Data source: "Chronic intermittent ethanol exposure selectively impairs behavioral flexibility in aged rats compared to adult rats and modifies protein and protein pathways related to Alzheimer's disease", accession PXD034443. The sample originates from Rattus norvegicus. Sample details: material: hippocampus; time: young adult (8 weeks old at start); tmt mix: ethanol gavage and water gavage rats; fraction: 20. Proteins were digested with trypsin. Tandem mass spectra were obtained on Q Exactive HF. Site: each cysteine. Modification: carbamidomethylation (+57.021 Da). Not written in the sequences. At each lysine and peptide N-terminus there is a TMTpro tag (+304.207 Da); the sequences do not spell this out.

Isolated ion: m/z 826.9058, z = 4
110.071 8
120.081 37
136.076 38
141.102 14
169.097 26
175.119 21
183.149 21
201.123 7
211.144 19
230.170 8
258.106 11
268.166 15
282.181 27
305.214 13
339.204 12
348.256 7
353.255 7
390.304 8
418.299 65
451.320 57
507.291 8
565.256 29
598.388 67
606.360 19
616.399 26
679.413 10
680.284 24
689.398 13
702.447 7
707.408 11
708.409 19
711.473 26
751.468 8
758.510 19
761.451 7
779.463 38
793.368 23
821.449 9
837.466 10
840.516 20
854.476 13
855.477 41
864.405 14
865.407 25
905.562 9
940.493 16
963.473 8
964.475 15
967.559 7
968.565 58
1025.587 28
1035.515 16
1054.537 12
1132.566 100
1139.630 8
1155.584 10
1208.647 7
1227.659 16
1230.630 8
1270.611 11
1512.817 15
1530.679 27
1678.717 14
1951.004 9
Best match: LPTYCNTDYDM[Oxidation]VPLAVPAVALDSSTDR
Est. probability: 0.90
Runners-up: none found
PTMs: oxidation on M11 | Elemental formula: C137[13C]7H227N33[15N]2O49S2 | Monoisotopic mass: 3303.5964 Da | Bonds covered: 10 of 26 | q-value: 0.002 | Measured neutral mass: 3303.594 Da | Stretches of unproven order: P2-T3, C5-A15, V16-A18, S23-D26
Ion assignments:
- b3-H2O, 598.388
- b1, 418.299
- Y immonium, 136.076
- b4, 779.463
- y5, 565.256
- int PLA, 282.181
- b10-NH3, 1530.679
- b3, 616.399
- y6, 680.284
- y7, 793.368
- y1, 175.119
- b6-H2O, 1035.515
- int AVP, 268.166
- y8, 864.405
- whole tag, 305.214
- int AVPA, 339.204
- a4, 751.468
- a1, 390.304
- y12, 1230.630
- y9, 963.473
- b4-H2O, 761.451